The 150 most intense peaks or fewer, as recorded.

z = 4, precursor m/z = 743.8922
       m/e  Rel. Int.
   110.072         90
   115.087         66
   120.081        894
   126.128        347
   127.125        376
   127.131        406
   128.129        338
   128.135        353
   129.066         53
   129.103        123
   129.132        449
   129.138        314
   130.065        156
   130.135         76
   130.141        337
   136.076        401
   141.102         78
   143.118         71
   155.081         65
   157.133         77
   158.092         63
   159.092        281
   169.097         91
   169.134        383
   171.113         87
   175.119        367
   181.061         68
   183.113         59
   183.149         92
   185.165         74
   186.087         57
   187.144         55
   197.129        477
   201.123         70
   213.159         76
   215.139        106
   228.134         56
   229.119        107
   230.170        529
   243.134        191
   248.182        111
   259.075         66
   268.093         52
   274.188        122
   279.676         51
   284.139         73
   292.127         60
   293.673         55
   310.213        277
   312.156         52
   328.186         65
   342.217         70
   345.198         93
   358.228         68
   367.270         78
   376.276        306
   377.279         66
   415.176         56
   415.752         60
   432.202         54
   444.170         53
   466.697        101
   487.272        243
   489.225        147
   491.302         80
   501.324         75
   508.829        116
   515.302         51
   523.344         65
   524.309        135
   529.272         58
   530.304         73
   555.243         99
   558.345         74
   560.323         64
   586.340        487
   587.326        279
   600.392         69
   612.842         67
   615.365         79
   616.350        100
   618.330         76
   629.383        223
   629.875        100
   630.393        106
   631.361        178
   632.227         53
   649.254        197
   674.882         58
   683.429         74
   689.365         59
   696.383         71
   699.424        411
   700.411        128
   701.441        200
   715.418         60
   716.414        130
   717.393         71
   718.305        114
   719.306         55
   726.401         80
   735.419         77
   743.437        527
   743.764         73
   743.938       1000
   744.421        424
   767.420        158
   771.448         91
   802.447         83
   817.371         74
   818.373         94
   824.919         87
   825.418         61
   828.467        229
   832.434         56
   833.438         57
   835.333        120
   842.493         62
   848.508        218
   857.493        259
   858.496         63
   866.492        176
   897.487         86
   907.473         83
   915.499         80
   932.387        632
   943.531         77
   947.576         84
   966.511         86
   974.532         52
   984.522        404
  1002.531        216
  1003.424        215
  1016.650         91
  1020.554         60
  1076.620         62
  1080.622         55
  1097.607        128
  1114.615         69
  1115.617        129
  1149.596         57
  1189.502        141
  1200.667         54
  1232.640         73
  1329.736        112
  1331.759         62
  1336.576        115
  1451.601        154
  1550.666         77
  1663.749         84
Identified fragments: 175.119 y1 +R, 274.188 y2 +V, 530.304 y6, 587.326 y7 +G, 700.411 y8 +L, 771.448 y9 +A, 842.493 y10 +A, 943.531 y11 +T, 1200.667 y14 +SGL, 833.438 y19++, 501.324 b3 +[+229.1629]-LGT, 600.392 b4 +V, 701.441 b5 +T, 848.508 b6 +F, 947.576 b7 +V, 1076.620 b8 +E, 158.092 y1-NH3, 1329.736 y15-H2O, 767.420 y17-H2O++, 824.919 y19-NH3++, 683.429 b5-H2O, 186.087 internal-GGA, 228.134 internal-LGG, 292.127 internal-FSG, 120.081 imm F, 230.170 whole tag, 126.128 tag reporter, 127.125 tag reporter, 127.131 tag reporter, 128.129 tag reporter, 128.135 tag reporter, 129.132 tag reporter, 129.138 tag reporter, 130.135 tag reporter, 130.141 tag reporter, 825.418 y19-NH3++ M+1
Proposed peptide: [+229.1629]-LGTVTFVESSGGGGFFSGLTAALGGAGAVR
Assignment confidence: 90%
PTMs: a TMT 6/10/11-plex tag on the N-terminus
Molecular formula: C130[13C]4H211N34[15N]O41
Error: -7.0 ppm
Backbone bonds with an ion: 16 of 29
Protein: Phycobiliprotein ApcE (apcE, P28035)
Protein's organism: Synechococcus sp.
Measured neutral mass: 2971.540 Da
Stretches of unproven order: L1-T3, S9-G11, G12-F16, S17-L19, G25-A28
Likely also present: [+229.1629]-QEVLESSIPVLVDFWAPWC[+57.0215]GPC[+57.0215]R (4+), giving 432.202 y3, 487.272 b2, 489.225 y4, 586.340 b3, 649.254 y5, 699.424 b4, 828.467 b5, 835.333 y6, 915.499 b6, 932.387 y7, 1002.531 b7, 1003.424 y8, 1115.617 b8, 1189.502 y9, 1336.576 y10, 1451.601 y11, 1550.666 y12, 1663.749 y13

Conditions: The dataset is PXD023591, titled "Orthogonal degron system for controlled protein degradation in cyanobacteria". The origin of the sample is Synechococcus elongatus PCC 7942 = FACHB-805. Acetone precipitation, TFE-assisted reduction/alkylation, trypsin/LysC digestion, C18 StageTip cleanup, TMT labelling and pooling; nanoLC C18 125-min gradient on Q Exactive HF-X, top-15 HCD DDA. The sample: strain: PCC 7942; method: TMT labelling, nanoLC-MS/MS Q Exactive HF-X, HCD DDA; mixed conditions: uninduced, 2 h induced, 4 h induced degron system (3 replicates each). The protease here was trypsin.